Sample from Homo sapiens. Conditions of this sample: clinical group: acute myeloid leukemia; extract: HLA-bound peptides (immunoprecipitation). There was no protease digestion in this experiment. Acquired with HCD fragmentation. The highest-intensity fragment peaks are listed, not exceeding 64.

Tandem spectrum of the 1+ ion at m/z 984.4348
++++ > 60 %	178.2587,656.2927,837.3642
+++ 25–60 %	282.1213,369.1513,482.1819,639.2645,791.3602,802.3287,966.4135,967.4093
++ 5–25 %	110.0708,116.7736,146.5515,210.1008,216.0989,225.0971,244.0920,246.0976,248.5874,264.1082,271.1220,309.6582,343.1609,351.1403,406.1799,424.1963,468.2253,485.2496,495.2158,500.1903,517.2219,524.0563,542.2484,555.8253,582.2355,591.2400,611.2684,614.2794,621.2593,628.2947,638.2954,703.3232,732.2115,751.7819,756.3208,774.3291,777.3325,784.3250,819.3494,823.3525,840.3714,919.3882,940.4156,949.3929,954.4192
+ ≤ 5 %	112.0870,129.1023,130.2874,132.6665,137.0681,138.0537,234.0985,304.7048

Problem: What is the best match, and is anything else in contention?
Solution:
  GSHSMRYF	0.99

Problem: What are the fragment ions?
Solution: 656.2927 -> b6, 639.2645 -> b6-NH3, 967.4093 -> prec-NH3, 966.4135 -> prec-H2O, 369.1513 -> b4, 282.1213 -> b3, 802.3287 -> b7-NH3, 482.1819 -> b5-H2O, 791.3602 -> a7, 110.0708 -> H immonium, 351.1403 -> b4-H2O, 819.3494 -> b7, 225.0971 -> internal SH, 485.2496 -> y3, 823.3525 -> y6-NH3, 628.2947 -> a6, 703.3232 -> y5, 500.1903 -> b5, 840.3714 -> y6, 112.0870 -> R-NH3 immonium